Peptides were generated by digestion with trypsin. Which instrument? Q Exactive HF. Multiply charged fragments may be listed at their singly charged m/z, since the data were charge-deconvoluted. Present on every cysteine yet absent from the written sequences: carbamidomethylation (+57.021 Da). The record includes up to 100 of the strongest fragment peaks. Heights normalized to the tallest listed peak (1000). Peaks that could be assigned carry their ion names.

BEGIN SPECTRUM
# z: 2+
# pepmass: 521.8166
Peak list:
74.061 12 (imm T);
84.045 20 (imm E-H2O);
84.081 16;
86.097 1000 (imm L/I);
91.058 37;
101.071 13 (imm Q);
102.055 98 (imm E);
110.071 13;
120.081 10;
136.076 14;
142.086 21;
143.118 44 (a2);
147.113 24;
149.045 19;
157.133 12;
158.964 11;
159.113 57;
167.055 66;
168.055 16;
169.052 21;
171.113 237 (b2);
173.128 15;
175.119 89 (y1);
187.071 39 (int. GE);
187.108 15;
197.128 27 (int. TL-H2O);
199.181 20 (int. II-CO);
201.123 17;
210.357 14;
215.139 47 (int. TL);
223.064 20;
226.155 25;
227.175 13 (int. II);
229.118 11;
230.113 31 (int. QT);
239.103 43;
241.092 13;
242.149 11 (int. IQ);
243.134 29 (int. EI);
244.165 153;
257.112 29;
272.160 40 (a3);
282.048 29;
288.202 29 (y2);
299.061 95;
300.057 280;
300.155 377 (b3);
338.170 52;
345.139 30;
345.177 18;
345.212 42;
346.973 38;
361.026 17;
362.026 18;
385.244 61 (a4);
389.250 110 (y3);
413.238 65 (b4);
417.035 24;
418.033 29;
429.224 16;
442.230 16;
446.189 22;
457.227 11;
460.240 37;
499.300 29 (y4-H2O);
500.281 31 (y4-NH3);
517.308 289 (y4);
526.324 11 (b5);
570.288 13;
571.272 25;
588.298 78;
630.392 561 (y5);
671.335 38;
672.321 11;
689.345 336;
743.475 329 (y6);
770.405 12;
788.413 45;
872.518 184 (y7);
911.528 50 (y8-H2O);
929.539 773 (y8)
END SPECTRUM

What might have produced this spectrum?
IGEIIQTLR
Certainty: very strong

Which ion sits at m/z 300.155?
The peak at m/z 300.155 is b3: the first 3 residues (IGE), charge 1+.